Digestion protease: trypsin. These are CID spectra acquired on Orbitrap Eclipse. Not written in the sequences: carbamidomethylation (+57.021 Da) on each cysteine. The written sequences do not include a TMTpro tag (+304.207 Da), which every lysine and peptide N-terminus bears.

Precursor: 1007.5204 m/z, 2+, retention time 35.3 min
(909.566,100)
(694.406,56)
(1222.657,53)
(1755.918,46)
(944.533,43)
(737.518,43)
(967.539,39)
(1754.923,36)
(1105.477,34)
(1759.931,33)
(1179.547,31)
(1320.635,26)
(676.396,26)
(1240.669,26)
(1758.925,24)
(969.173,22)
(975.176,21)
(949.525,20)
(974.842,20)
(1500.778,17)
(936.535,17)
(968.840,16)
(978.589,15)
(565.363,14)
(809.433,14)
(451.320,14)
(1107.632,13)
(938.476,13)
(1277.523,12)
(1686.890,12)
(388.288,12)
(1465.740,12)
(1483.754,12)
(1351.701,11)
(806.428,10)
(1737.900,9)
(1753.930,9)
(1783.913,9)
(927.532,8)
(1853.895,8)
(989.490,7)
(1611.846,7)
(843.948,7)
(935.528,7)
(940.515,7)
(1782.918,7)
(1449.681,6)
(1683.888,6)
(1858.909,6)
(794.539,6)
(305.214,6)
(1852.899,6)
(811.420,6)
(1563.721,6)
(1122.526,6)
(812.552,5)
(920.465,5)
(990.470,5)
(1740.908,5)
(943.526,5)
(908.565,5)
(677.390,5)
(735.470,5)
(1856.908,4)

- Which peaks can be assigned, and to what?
  451.320  y1 +K
565.363  y2 +N
694.406  y3 +E
809.433  y4 +D
938.476  y5 +E
1105.477  y6 +S(+79.97)
1277.523  y8 +GD
737.518  b1 +K
794.539  b2 +G
909.566  b3 +D
1320.635  b6 +S(+79.97)ED
1449.681  b7 +E
1563.721  b8 +N
676.396  y3-H2O
920.465  y5-H2O
1122.526  y7-H3PO4
1179.547  y8-H3PO4
978.589  b4-H3PO4
1107.632  b5-H3PO4
1222.657  b6-H3PO4
1351.701  b7-H3PO4
1465.740  b8-H3PO4
305.214  tag ion

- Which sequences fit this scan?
  KGDS(+79.97)EDENK (0.99)

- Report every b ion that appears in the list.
  b1, b2, b3, b6, b7 and b8.

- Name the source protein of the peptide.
  Uncharacterized protein (PF3D7_0212500, O96205), residues 73 to 81.